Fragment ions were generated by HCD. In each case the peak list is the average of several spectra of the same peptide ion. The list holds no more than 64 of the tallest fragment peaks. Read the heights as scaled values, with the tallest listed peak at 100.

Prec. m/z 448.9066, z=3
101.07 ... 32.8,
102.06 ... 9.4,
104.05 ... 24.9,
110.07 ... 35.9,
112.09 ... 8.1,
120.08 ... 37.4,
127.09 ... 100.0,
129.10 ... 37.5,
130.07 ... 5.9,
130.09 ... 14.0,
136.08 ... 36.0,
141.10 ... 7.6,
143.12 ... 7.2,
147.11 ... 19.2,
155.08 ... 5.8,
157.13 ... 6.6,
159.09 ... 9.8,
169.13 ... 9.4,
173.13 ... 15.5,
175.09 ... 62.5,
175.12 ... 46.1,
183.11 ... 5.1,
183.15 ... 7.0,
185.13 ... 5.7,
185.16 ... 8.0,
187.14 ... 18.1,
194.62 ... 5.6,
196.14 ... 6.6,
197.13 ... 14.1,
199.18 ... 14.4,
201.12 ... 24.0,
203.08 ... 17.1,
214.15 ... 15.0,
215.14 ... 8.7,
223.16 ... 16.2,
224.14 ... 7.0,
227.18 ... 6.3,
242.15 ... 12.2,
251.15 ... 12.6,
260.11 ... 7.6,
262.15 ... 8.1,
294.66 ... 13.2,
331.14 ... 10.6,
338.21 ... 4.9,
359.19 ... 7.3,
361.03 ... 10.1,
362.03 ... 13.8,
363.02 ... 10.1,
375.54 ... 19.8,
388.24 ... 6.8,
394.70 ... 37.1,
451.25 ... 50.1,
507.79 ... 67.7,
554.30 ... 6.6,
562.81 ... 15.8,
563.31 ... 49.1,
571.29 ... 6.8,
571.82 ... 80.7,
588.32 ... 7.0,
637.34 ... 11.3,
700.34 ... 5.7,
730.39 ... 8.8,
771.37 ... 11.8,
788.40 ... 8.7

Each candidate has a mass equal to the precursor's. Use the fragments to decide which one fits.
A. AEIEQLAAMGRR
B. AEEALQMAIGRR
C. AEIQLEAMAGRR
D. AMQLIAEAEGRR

Which one? D, AMQLIAEAEGRR.

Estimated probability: 99%
Peak annotations: 571.82 [y10^2]; 507.79 [y9^2]; 175.09 [a2]; 451.25 [y8^2]; 563.31 [y10-NH3^2]; 175.12 [y1]; 394.70 [y7^2]; 101.07 [Q immonium]; 104.05 [M immonium]; 203.08 [b2]; 562.81 [y10-H2O^2]; 214.15 [QL-CO internal]; 199.18 [LI-CO internal]; 294.66 [y5^2]; 242.15 [QL internal]; 771.37 [y7-NH3]; 637.34 [y11^2]; 331.14 [b3]; 102.06 [E immonium]; 788.40 [y7]; 112.09 [R-NH3 immonium]; 260.11 [MQ internal]; 359.19 [y6^2]; 588.32 [y5]; 388.24 [y3]; 571.29 [y5-NH3]; 157.13 [IA-CO internal]; 227.18 [LI internal]; 700.34 [y6-NH3]; 185.13 [IA internal]; 194.62 [y3^2]